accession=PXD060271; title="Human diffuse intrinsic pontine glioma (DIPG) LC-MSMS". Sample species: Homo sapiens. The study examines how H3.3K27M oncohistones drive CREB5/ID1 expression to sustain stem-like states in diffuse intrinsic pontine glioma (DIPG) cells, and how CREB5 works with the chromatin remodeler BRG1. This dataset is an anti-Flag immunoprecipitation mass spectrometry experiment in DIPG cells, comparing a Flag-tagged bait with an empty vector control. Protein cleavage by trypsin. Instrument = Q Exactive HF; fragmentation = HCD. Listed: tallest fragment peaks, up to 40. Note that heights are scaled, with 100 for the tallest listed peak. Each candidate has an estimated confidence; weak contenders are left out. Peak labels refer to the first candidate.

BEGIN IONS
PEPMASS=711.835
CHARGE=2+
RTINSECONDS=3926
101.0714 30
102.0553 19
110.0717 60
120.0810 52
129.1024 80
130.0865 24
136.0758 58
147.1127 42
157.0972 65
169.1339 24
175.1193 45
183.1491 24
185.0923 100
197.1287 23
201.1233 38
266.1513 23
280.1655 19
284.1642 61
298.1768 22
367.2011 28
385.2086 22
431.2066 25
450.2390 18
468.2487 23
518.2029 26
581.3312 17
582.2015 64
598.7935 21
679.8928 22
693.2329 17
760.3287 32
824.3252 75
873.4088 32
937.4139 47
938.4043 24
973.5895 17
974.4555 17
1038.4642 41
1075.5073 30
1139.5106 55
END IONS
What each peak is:
y1 +K: 147.11
y3 +M(+15.99)H: 431.21
y4 +C(+47.98): 582.20
y6 +LE: 824.33
y7 +L: 937.41
y8 +T: 1038.46
b2 +SP: 185.09
b3 +V: 284.16
b4 +T: 385.21
b10: 1139.51
y1-H2O: 129.10
y1-NH3: 130.09
y4-CH4SO: 518.20
y5-H2O: 693.23
y6-CH4SO: 760.33
y7-CH4SO: 873.41
y9-CH4SO: 1075.51
b3-H2O: 266.15
b4-H2O: 367.20
b5-H2O: 468.25
b6-H2O: 581.33
b9-H2O: 974.46
a2: 157.10
internal-PV-CO: 169.13
internal-PV: 197.13
internal-VT: 201.12
internal-PVT-H2O: 280.17
internal-PVT: 298.18
imm(E): 102.06
imm(H): 110.07
Best candidate: SPVTTLLEC(+47.98)M(+15.99)HK (prob. 0.85)
PTMs: trioxidation on C9 and oxidation on M10
Molecular formula: C58H99N15O22S2
Calculated monoisotopic mass: 1421.6531 Da
Intensity explained: 79%
Organism: Homo sapiens
Precursor neutral mass: 1421.655 Da